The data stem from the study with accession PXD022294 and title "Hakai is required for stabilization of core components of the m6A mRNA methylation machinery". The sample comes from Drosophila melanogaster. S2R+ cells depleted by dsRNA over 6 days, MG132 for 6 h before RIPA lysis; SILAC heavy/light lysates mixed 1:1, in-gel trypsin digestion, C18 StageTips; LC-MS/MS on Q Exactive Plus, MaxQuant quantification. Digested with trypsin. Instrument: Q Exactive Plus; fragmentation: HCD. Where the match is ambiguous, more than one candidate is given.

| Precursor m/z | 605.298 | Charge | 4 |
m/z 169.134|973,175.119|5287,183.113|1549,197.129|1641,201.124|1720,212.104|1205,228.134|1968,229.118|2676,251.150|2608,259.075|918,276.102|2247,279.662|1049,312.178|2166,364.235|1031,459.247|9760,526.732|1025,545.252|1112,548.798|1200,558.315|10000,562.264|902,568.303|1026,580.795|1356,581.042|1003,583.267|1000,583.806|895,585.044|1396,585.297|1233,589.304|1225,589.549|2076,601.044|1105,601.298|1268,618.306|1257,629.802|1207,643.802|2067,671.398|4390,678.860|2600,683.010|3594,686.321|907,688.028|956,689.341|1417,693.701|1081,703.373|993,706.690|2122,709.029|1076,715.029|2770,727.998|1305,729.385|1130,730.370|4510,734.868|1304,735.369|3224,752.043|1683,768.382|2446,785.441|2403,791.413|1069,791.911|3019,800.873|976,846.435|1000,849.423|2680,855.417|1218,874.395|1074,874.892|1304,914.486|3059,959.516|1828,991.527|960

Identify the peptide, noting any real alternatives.
* M[+15.9949]QGSEFHKTPVVM[+15.9949]ENLVFHR, probability 0.99

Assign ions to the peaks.
y1+ 175.119
y2+ 312.178
y3+ 459.247
y4+ 558.315
y4++ 279.662
y5+ 671.398
y6+ 785.441
y7+ 914.486
y9++ 580.795
y11++ 678.860
y12++ 729.385
y18+++ 715.029
b2+ 276.102
b11++ 629.802
b14+++ 545.252
b15++ 874.395
b15+++ 583.267
y9-CH4SO++ 548.798
b2-CH4SO+ 212.104
b2-NH3+ 259.075
prec-CH4SO++++ 589.304
prec-NH3++++ 601.044
int PV-CO 169.134
int PV 197.129
int NL 228.134
int PVVM[+15.9949]EN 686.321
prec-CH4SO++++ isotope 589.549
prec-NH3++++ isotope 601.298
b15++ isotope 874.892

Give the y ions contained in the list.
y1, y2, y3, y4, y5, y6, y7, y9, y11, y12 and y18.

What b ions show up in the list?
b2, b11, b14 and b15.

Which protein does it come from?
Fatty acid synthase (FASN1, B7Z001), residues 1037 to 1056 (not unique: other genes encoding it, 1).